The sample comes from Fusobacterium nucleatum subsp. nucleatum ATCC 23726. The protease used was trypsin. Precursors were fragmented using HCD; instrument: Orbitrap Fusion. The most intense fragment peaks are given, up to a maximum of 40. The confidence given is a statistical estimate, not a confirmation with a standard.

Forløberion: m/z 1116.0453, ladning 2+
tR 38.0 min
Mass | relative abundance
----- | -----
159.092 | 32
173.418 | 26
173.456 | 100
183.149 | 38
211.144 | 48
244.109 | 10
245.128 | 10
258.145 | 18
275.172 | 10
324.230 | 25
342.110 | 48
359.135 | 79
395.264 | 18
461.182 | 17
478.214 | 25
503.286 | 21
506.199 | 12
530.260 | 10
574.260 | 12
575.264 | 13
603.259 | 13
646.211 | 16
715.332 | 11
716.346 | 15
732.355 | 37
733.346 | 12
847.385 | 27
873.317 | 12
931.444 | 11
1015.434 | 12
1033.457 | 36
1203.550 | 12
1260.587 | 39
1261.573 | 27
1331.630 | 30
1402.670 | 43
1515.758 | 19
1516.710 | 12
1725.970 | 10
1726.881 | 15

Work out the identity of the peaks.
359.14 b3 | 211.14 int PI | 1402.67 y13 | 1260.59 y11 | 183.15 int PI-CO | 732.36 y6 | 1033.46 y8 | 159.09 immonium W | 1331.63 y12 | 847.39 y7 | 478.21 a4 | 324.23 int PII | 503.29 y4 | 1515.76 y14 | 395.26 int PIIA | 258.15 y2-NH3 | 716.35 b6 | 575.26 a5 | 603.26 b5 | 1015.43 y8-H2O | 1203.55 y10 | 506.20 b4 | 715.33 y6-NH3 | 245.13 int FP | 244.11 b2 | 275.17 y2

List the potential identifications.
WGDFPIIAAGGIWDNDDIQK [high]